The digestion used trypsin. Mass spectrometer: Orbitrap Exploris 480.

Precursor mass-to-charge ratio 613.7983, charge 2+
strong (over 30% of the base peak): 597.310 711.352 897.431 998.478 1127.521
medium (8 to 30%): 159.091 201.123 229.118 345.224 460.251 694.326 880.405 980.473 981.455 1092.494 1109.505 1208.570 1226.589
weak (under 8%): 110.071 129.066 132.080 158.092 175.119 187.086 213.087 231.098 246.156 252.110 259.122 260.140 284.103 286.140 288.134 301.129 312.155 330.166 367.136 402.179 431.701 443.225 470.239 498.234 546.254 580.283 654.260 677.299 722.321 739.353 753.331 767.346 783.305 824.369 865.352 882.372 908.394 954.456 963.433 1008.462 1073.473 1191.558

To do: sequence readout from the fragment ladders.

Precursor m/z 613.7983, charge 2+, neutral mass 1225.582 Da.

y ladder, read from the C-terminal end, beginning with water plus a proton (19.018):
y1 175.119: +156.101 = R
y2 246.156: +71.037 = A
y3 345.224: +99.068 = V
y4 460.251: +115.027 = D
y5 597.310: +137.059 = H
y6 711.352: +114.042 = N
y7 897.431: +186.079 = W
y8 998.478: +101.047 = T
y9 1127.521: +129.043 = E
Last y ion to whole peptide (MH+): 99.07 = V

b series, read from the N-terminus, beginning at a proton (1.007):
b2 229.118: +228.111 = a gap that fits D + L/I, or E + V, or M + P (order open)
b3 330.166: +101.048 = T
b? 767.346: +437.180 = a gap, not read here
b? 882.372: +115.026 = D
Last b -> MH+ - H2O (whole peptide): 326.21 = a gap, not read here

Sequence matched: VETWNHDVAR (theoretical mass 1225.584 Da).

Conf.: 0.99
Peak assignments: 110.071: immonium H, 158.092: y(1)-NH3, 159.091: immonium W, 175.119: y(1), 201.123: a(2), 213.087: ET-H2O internal, 229.118: b(2), 231.098: ET internal, 246.156: y(2), 252.110: NH internal, 260.140: TW-CO internal, 286.140: DVA internal, 288.134: TW internal, 301.129: WN internal, 312.155: b(3)-H2O, 330.166: b(3), 345.224: y(3), 367.136: NHD internal, 402.179: TWN internal, 443.225: y(4)-NH3, 460.251: y(4), 498.234: b(4)-H2O, 580.283: y(5)-NH3, 597.310: y(5), 694.326: y(6)-NH3, 711.352: y(6), 739.353: a(6), 767.346: b(6), 865.352: b(7)-NH3, 880.405: y(7)-NH3, 882.372: b(7), 897.431: y(7), 963.433: b(8)-H2O, 980.473: y(8)-H2O, 998.478: y(8), 1109.505: y(9)-H2O, 1127.521: y(9), 1226.589: prec